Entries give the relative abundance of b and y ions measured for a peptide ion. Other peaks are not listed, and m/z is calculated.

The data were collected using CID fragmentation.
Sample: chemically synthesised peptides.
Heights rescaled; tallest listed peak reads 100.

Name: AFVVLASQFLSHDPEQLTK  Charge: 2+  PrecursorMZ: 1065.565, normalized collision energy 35
318.181 3 b3
361.245 3 y3
417.250 2 b4
489.303 7 y4
530.334 6 b5
584.304 1 y10²⁺
601.371 6 b6
618.346 2 y5
688.403 5 b7
708.370 3 b13²⁺
715.398 100 y6
756.896 2 b14²⁺
765.383 3 y13²⁺
800.902 6 y14²⁺
816.461 7 b8
821.417 9 b15²⁺
830.425 21 y7
857.444 10 y15²⁺
885.446 8 b16²⁺
906.978 9 y16²⁺
941.989 18 b17²⁺
956.512 6 y17²⁺
963.530 15 b9
967.484 22 y8
992.512 9 b18²⁺
1030.047 8 y18²⁺
1054.516 27 y9
1076.614 5 b10
1163.646 6 b11
1167.600 20 y10
1300.705 10 b12
1314.669 26 y11
1415.732 100 b13
1442.727 9 y12
1512.785 4 b14
1529.759 26 y13
1600.797 17 y14
1641.827 13 b15
1713.881 7 y15
1769.886 7 b16
1812.949 1 y16
1882.970 6 b17
1912.017 1 y17
1984.017 2 b18

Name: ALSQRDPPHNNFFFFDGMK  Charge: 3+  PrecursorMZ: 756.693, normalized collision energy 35
225.604 1 y4²⁺
272.160 14 b3
278.153 1 y2
299.139 1 y5²⁺
335.175 10 y3
336.177 3 b6²⁺
384.704 3 b7²⁺
400.219 1 b4
433.230 3 b8²⁺
446.207 2 y7²⁺
450.202 3 y4
501.759 6 b9²⁺
556.320 1 b5
558.781 5 b10²⁺
597.270 3 y5
615.802 6 b11²⁺
671.347 100 b6
689.337 4 b12²⁺
702.314 14 y11²⁺
750.840 5 y12²⁺
768.400 3 b7
836.405 3 b14²⁺
856.880 2 y14²⁺
865.453 5 b8
891.407 7 y7
909.939 2 b15²⁺
934.930 4 y15²⁺
995.963 1 b17²⁺
998.960 6 y16²⁺
1002.512 2 b9
1038.475 4 y8
1042.476 13 y17²⁺
1099.018 1 y18²⁺
1116.554 1 b10
1152.518 4 y9
1230.597 1 b11
1266.561 6 y10
1500.673 1 y12

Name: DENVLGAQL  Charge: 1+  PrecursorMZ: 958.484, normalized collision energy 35
331.198 1 y3
359.120 7 b3
388.219 2 y4
458.188 23 b4
501.303 36 y5
571.272 49 b5
600.372 9 y6
628.294 19 b6
699.331 89 b7
714.414 10 y7
827.389 100 b8
843.457 1 y8

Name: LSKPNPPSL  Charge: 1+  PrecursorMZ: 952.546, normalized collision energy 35
316.187 4 y3
329.218 1 b3
413.239 100 y4
426.271 1 b4
527.282 2 y5
540.314 11 b5
624.335 56 y6
637.367 3 b6
734.420 3 b7
752.430 18 y7
821.452 8 b8
839.462 8 y8

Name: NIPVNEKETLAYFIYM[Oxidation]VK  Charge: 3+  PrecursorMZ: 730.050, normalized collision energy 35
228.134 2 b2
246.181 1 y2
278.644 1 y4²⁺
325.187 1 b3
335.186 1 y5²⁺
393.217 4 y3
398.222 1 b7²⁺
408.720 1 y6²⁺
424.255 2 b4
490.252 1 y7²⁺
513.267 1 b9²⁺
525.770 1 y8²⁺
538.298 1 b5
556.280 13 y4
569.809 2 b10²⁺
582.312 1 y9²⁺
605.327 4 b11²⁺
632.836 1 y10²⁺
667.341 2 b6
669.364 9 y5
686.859 5 b12²⁺
697.357 2 y11²⁺
760.393 9 b13²⁺
761.405 2 y12²⁺
795.436 2 b7
816.432 17 y6
816.935 17 b14²⁺
825.926 1 y13²⁺
882.948 1 y14²⁺
898.467 8 b15²⁺
924.479 1 b8
932.482 1 y15²⁺
971.985 2 b16²⁺
979.496 6 y7
981.008 100 y16²⁺
1021.519 10 b17²⁺
1025.526 1 b9
1037.550 1 y17²⁺
1050.533 2 y8
1138.610 1 b10
1163.617 1 y9
1209.647 2 b11
1264.665 1 y10
1372.711 1 b12
1393.707 1 y11
1519.779 1 b13
1521.802 1 y12
1632.863 1 b14

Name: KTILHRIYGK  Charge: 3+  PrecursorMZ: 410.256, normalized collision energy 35
147.113 4 y1
172.121 1 b3²⁺
184.102 1 y3²⁺
204.134 2 y2
230.150 1 b2
297.192 1 b5²⁺
318.695 2 y5²⁺
343.234 1 b3
367.198 9 y3
375.243 3 b6²⁺
387.224 8 y6²⁺
431.785 1 b7²⁺
443.767 16 y7²⁺
456.318 2 b4
480.282 3 y4
500.309 45 y8²⁺
513.316 3 b8²⁺
541.827 18 b9²⁺
550.832 100 y9²⁺
593.377 1 b5
636.383 2 y5
749.478 1 b6
773.442 2 y6
862.562 1 b7
886.526 1 y7
999.610 1 y8

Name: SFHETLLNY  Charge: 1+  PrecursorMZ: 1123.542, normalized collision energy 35
372.167 4 b3
409.208 1 y3
501.209 11 b4
522.292 1 y4
602.257 18 b5
623.340 1 y5
715.341 64 b6
752.383 1 y6
828.425 100 b7
889.441 20 y7
942.468 71 b8
1036.510 1 y8

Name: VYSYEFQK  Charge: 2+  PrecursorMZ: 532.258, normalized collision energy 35
263.139 24 b2
275.171 1 y2
276.145 1 y4²⁺
350.171 4 b3
401.193 1 y6²⁺
422.240 2 y3
482.724 2 y7²⁺
513.234 1 b4
551.282 3 y4
642.277 1 b5
714.346 9 y5
789.345 1 b6
801.378 100 y6
917.404 4 b7
964.441 5 y7

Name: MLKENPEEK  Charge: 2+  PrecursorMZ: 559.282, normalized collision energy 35
245.132 8 b2
251.629 1 y4²⁺
251.638 1 b4²⁺
276.155 21 y2
308.650 1 y5²⁺
308.660 1 b5²⁺
357.186 1 b6²⁺
373.172 4 y6²⁺
373.227 4 b3
405.198 1 y3
421.707 1 b7²⁺
437.219 100 y7²⁺
486.229 2 b8²⁺
493.761 31 y8²⁺
502.251 45 y4
502.269 45 b4
616.294 47 y5
616.312 47 b5
713.365 1 b6
745.336 81 y6
842.408 34 b7
873.431 76 y7
971.450 14 b8
986.515 11 y8

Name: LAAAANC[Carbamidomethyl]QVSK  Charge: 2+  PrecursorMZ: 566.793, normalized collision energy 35
185.128 16 b2
234.145 22 y2
256.166 21 b3
311.155 1 y5²⁺
327.203 19 b4
333.213 11 y3
368.176 1 y6²⁺
398.240 17 b5
403.695 9 y7²⁺
439.213 5 y8²⁺
461.272 9 y4
474.732 100 y9²⁺
510.251 14 y10²⁺
512.283 5 b6
621.302 22 y5
672.313 3 b7
735.345 67 y6
800.372 6 b8
806.383 81 y7
877.420 43 y8
899.440 23 b9
948.457 49 y9
986.472 9 b10
1019.494 4 y10

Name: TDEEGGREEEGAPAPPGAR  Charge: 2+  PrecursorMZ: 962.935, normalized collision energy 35
303.178 1 y3
400.230 1 y4
475.167 1 b4
497.283 7 y5
526.262 1 y11²⁺
532.189 1 b5
568.320 1 y6
589.210 1 b6
590.783 1 y12²⁺
595.234 1 b11²⁺
630.752 1 b12²⁺
665.373 10 y7
668.834 1 y13²⁺
679.279 1 b13²⁺
697.345 1 y14²⁺
714.797 1 b14²⁺
725.855 25 y15²⁺
736.410 2 y8
745.311 3 b7
763.324 1 b15²⁺
790.377 16 y16²⁺
793.432 20 y9
811.850 1 b16²⁺
854.898 100 y17²⁺
874.354 3 b8
922.474 9 y10
1003.396 7 b9
1051.517 4 y11
1132.439 11 b10
1180.559 5 y12
1189.460 1 b11
1260.497 5 b12
1357.550 1 b13
1393.682 1 y14
1428.587 10 b14
1525.640 1 b15
1708.789 1 y17
1750.751 2 b18

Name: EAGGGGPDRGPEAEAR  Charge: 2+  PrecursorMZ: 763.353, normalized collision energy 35
246.156 66 y2
258.108 1 b3
315.130 1 b4
372.151 1 b5
375.199 3 y3
399.180 1 b9²⁺
429.173 5 b6
443.230 79 y8²⁺
446.236 45 y4
476.218 1 b11²⁺
500.744 1 y9²⁺
526.226 1 b7
540.739 5 b12²⁺
549.270 2 y10²⁺
575.278 2 y5
576.257 1 b13²⁺
577.781 6 y11²⁺
606.292 8 y12²⁺
634.803 6 y13²⁺
641.253 19 b8
663.313 14 y14²⁺
672.331 17 y6
676.297 1 b15²⁺
698.832 100 y15²⁺
729.353 62 y7
797.354 18 b9
854.375 5 b10
885.454 30 y8
951.428 6 b11
1000.481 1 y9
1080.470 61 b12
1097.533 1 y10
1151.508 17 b13
1154.555 1 y11
1268.598 1 y13
1280.550 96 b14
1325.619 1 y14
1351.587 15 b15

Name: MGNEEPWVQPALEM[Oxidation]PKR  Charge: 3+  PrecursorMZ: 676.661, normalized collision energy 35
189.069 1 b2
274.155 1 y4²⁺
303.112 2 b3
303.214 2 y2
395.218 2 y6²⁺
400.267 1 y3
432.155 3 b4
479.263 7 y8²⁺
543.292 4 y9²⁺
547.302 2 y4
561.197 10 b5
592.826 4 y10²⁺
658.250 6 b6
685.866 1 y11²⁺
734.392 100 y12²⁺
789.429 8 y6
798.914 18 y13²⁺
844.329 2 b7
860.466 1 y7
863.435 9 y14²⁺
920.457 5 y15²⁺
927.432 1 b16²⁺
943.398 2 b8
948.967 12 y16²⁺
957.519 6 y8
1071.456 1 b9
1085.577 1 y9
1168.509 1 b10
1184.646 1 y10
1239.546 1 b11
1352.630 1 b12
1370.725 1 y11
1467.778 1 y12
1481.673 1 b13
1628.708 1 b14

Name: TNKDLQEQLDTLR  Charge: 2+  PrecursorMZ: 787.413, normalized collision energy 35
288.203 4 y2
344.193 7 b3
373.214 1 y6²⁺
389.251 38 y3
415.206 1 b7²⁺
459.220 18 b4
504.278 25 y4
558.306 1 y9²⁺
572.304 21 b5
593.291 1 b10²⁺
617.362 22 y5
679.867 100 y11²⁺
700.357 16 b12²⁺
700.362 16 b6
736.889 15 y12²⁺
745.420 41 y6
829.405 11 b7
874.463 60 y7
957.464 10 b8
1002.521 57 y8
1070.548 13 b9
1115.605 51 y9
1185.575 39 b10
1230.632 71 y10
1286.622 1 b11
1358.727 6 y11
1399.706 8 b12